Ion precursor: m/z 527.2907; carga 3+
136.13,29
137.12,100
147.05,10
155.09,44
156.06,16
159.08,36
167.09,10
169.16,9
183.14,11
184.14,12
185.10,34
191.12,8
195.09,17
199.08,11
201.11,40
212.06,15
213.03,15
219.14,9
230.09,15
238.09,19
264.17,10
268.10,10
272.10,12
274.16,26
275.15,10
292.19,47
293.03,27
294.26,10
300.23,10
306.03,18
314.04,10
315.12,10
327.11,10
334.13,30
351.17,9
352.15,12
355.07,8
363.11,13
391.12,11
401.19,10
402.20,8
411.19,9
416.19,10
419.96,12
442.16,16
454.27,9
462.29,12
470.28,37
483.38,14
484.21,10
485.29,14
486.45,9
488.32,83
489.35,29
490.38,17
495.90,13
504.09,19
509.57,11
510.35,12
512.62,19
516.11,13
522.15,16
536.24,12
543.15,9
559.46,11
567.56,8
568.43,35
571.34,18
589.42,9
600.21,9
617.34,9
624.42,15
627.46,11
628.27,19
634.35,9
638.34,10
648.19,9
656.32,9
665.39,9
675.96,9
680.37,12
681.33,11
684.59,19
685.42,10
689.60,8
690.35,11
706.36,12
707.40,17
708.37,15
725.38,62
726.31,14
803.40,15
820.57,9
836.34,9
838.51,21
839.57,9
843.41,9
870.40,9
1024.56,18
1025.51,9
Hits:
1) NPDTQWITK(+8.01)PVHK(+8.01) - very high
PTMs: a heavy SILAC label on K9 and a heavy SILAC label on K13; Elemental formula: C59[13C]12H110N16[15N]4O20; Precursor error: +0.9 ppm; Explained intensity: 35%; Bond coverage: 9 of 12; Protein match: Large ribosomal subunit protein eL15 (RPL15, P61313); Observed mass: 1578.850 Da; Residues whose order the peaks leave open: N1-P2, T4-Q5, P10-V11
Peak labels: 137.12 -> y1-H2O, 488.32 -> y4, 725.38 -> y6, 292.19 -> y2, 155.09 -> y1, 470.28 -> y4-H2O, 159.08 -> imm W, 489.35 -> y4 M+1, 838.51 -> y7, 1024.56 -> y8, 195.09 -> b2-NH3, 212.06 -> b2, 624.42 -> y5, 726.31 -> y6 M+1, 419.96 -> y7²⁺, 627.46 -> y10²⁺, 327.11 -> b3, 1025.51 -> y8 M+1, 839.57 -> y7 M+1

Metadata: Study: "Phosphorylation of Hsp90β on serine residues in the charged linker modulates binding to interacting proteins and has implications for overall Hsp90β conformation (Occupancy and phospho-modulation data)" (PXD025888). Origin (species): Homo sapiens. Run on Orbitrap Fusion. The fragment scans are low resolution (about ±0.5 m/z).